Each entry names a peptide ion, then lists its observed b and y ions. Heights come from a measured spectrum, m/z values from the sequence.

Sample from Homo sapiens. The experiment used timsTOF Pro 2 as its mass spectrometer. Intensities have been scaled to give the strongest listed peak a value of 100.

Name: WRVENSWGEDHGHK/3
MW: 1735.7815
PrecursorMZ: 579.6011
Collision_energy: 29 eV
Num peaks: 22
286.153 28 b4++
341.193 19 y3
343.174 23 b5++
386.690 31 b6++
390.175 29 y7++
478.252 15 y4
483.215 15 y8++
508.241 23 b8++
571.299 20 b4
583.752 17 y10++
593.279 14 y5
685.342 16 b5
727.316 25 b12++
772.374 100 b6
779.343 83 y7
795.845 18 b13++
958.453 11 b7
965.422 19 y8
1015.474 11 b8
1052.454 24 y9
1259.544 11 b10
1453.624 16 b12

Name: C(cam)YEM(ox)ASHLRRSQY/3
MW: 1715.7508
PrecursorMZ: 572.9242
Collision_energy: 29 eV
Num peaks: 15
277.140 18 y4++
324.101 33 b2
411.733 23 y6++
453.144 25 b3
480.262 22 y7++
523.778 70 y8++
553.273 26 y4
559.297 65 y9++
632.814 100 y10++
660.800 18 b10++
671.216 16 b5
697.336 79 y11++
709.374 26 y5
778.867 47 y12++
895.307 9 b7

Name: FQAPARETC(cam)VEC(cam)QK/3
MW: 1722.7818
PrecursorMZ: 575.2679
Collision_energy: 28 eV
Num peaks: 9
276.134 52 b2
347.171 54 b3
435.202 53 y3
640.790 65 y10++
689.316 43 y11++
724.835 100 y12++
725.316 60 b12++
788.864 35 y13++
800.405 27 b7

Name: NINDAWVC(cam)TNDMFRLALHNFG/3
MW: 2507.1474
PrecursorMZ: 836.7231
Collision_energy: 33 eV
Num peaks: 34
228.134 17 b2
337.151 5 y3
342.177 11 b3
457.204 45 b4
464.262 15 y8++
474.210 16 y4
528.241 70 b5
537.796 5 y9++
587.294 16 y5
603.316 14 y10++
658.331 10 y6
660.830 12 y11++
714.321 33 b6
717.851 15 y12++
768.375 15 y13++
771.415 10 y7
813.389 23 b7
848.390 63 y14++
897.924 64 y15++
927.516 9 y8
961.438 9 b16++
973.420 7 b8
990.964 61 y16++
1017.980 11 b17++
1026.483 35 y17++
1083.996 35 y18++
1086.509 9 b18++
1141.017 100 y19++
1143.531 3 b19++
1197.560 8 y20++
1205.625 3 y10
1320.652 8 y11
1434.695 5 y12
1695.773 2 y14

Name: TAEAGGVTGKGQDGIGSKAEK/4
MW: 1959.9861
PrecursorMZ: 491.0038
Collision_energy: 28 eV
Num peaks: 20
475.287 65 y4
545.280 76 y11++
562.320 77 y5
586.283 56 b7
609.328 100 y12++
619.341 49 y6
637.839 62 y13++
688.362 75 y14++
700.344 49 b16++
732.425 52 y7
737.897 89 y15++
743.860 52 b17++
766.407 66 y16++
789.446 25 y8
794.918 66 y17++
904.473 47 y9
929.469 30 b11
1032.532 28 y10
1057.527 99 b12
1089.553 29 y11

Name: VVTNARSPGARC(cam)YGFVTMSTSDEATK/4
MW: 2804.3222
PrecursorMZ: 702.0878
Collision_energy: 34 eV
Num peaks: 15
319.198 78 y3
448.240 67 y4
555.312 100 b11++
563.267 72 y5
650.299 68 y6
751.347 79 y7
818.904 94 b15++
838.379 68 y8
868.438 78 b16++
918.962 71 b17++
969.419 46 y9
984.483 90 b18++
1027.999 65 b19++
1070.467 8 y10
1169.535 59 y11